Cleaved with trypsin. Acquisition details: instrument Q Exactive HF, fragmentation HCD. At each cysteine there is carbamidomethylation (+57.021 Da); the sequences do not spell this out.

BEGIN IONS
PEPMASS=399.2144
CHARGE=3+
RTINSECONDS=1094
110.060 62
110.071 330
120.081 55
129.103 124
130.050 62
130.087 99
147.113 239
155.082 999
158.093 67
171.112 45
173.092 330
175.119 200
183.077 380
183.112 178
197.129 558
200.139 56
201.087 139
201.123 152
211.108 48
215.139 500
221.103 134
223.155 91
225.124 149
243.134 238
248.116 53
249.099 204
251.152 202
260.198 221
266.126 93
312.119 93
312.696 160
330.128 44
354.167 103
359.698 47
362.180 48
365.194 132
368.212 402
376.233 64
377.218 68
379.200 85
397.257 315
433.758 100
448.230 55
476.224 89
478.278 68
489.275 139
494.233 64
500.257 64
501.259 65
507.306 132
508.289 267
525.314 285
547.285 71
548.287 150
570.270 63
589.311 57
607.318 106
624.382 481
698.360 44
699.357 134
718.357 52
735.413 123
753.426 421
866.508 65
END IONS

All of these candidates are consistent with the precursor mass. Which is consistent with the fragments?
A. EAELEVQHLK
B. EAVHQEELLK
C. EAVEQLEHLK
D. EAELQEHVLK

Candidate A: EAELEVQHLK. Number of matched b and y ions: 12 for A, 3 for B, 4 for C and 8 for D.

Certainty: 0.99
What each peak is: EL-CO internal at 215.139 | y(5) at 624.382 | y(6) at 753.426 | y(6)-H2O++ at 368.212 | b(2)-H2O at 183.077 | H immonium at 110.071 | a(2) at 173.092 | y(3) at 397.257 | y(4) at 525.314 | y(4)-NH3 at 508.289 | y(1) at 147.113 | EL internal at 243.134 | y(2) at 260.198 | HL internal at 251.152 | y(5)++ at 312.696 | EL-H2O internal at 225.124 | b(2) at 201.087 | y(8)-H2O++ at 489.275 | VQH internal at 365.194 | y(4)-H2O at 507.306 | y(1)-H2O at 129.103 | y(6)-H2O at 735.413 | y(7)++ at 433.758 | y(1)-NH3 at 130.087 | QH internal at 266.126 | b(3)-H2O at 312.119 | HL-CO internal at 223.155 | y(6)++ at 377.218 | VQHL internal at 478.278 | y(7) at 866.508 | EVQH internal at 494.233 | b(3) at 330.128